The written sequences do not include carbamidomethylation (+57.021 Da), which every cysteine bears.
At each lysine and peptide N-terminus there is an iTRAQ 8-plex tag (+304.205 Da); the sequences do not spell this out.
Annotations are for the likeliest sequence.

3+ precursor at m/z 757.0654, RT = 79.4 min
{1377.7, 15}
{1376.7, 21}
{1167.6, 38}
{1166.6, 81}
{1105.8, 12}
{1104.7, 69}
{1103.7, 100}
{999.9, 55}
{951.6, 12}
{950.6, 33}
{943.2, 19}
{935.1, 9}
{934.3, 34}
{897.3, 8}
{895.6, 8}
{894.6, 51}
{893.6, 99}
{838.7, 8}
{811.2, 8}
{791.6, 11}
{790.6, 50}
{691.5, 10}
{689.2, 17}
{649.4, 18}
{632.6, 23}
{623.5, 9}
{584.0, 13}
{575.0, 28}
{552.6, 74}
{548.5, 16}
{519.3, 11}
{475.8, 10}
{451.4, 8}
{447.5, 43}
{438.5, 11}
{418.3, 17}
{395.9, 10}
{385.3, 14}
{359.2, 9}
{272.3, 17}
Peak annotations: 272.3 [y2], 385.3 [y3], 548.5 [y4], 649.4 [y5], 893.6 [y7], 447.5 [y7++], 1103.7 [y9], 552.6 [y9++], 418.3 [b1], 519.3 [b2], 691.5 [b4], 790.6 [b5], 395.9 [b5++], 950.6 [b6], 475.8 [b6++], 1166.6 [b8], 584.0 [b8++], 632.6 [b9++], 1376.7 [b10], 689.2 [b10++], 811.2 [b12++], 943.2 [b14++], 999.9 [b15++], 575.0 [b8-H2O++], 623.5 [b9-H2O++], 934.3 [b14-H2O++], 791.6 [b5 isotope], 894.6 [y7 isotope], 951.6 [b6 isotope], 1104.7 [y9 isotope], 1167.6 [b8 isotope], 1377.7 [b10 isotope]
Candidate: LTDGVCSEPLPFTYLPR
Estimated confidence: 0.99
Modified residues: only the fixed ones; Calculated monoisotopic mass: 2268.1767 Da; Share of listed intensity explained: 93%; Cleavages seen: 12 of 16; Measured neutral mass: 2268.174 Da; Stretches of unproven order: D3-G4, S7-E8, P11-F12, P16-R17

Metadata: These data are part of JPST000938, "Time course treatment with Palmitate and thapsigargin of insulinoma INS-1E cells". Organism(s): Rattus rattus. The sample: material: INS-1E insulinoma cells; strain: INS-1E. Protein cleavage by trypsin. MS instrument: LTQ Orbitrap Velos | fragmentation: CID. Fragments were measured at unit resolution, so match them within 0.5 m/z.